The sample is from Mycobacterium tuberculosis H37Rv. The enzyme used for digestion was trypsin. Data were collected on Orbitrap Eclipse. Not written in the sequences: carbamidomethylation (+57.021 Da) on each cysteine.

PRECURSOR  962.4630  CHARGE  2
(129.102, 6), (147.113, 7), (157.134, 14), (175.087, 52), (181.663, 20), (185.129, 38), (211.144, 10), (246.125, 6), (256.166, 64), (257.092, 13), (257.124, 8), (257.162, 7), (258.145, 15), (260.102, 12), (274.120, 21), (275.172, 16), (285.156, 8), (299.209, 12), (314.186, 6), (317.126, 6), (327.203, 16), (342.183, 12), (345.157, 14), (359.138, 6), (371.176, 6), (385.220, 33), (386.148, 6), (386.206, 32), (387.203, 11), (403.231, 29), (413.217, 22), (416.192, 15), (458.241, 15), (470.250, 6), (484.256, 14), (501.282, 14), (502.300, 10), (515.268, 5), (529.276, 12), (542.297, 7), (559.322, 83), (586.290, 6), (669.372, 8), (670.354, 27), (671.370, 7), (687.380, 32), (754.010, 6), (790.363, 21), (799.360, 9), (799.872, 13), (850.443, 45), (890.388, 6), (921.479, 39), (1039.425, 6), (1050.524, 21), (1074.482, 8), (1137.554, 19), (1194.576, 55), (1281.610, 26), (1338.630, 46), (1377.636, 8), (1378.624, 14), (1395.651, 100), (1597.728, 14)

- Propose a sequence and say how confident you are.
  LAAAW[+15.9949]GGSGSEAYQGVQQK
Certainty: fairly high, 90%
Next best: n/a

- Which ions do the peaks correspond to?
  - y14, 1395.651
- y5, 559.322
- b3, 256.166
- y11, 1194.576
- y13, 1338.630
- y7, 850.443
- y8, 921.479
- b2, 185.129
- y3-18, 385.220
- y3-17, 386.206
- y6, 687.380
- y3, 403.231
- y6-17, 670.354
- y12, 1281.610
- int QGVQ, 413.217
- int AW[+15.9949], 274.120
- y9, 1050.524
- y15-18(2+), 790.363
- y10, 1137.554
- b4, 327.203
- y2, 275.172
- int AAAW[+15.9949], 416.192
- y2-17, 258.145
- a5, 501.282
- int AAW[+15.9949], 345.157
- y14-17, 1378.624
- a2, 157.134
- y15, 1597.728
- int W[+15.9949]G, 260.102
- b5, 529.276
- a4, 299.209
- y4, 502.300
- y15(2+), 799.360
- int QQ, 257.124
- int QGV, 285.156
- y14-18, 1377.636
- b12, 1074.482
- y5-17, 542.297
- y2-18, 257.162
- y1, 147.113
- int AW[+15.9949]-28, 246.125
- int W[+15.9949]GG, 317.126
- y1-18, 129.102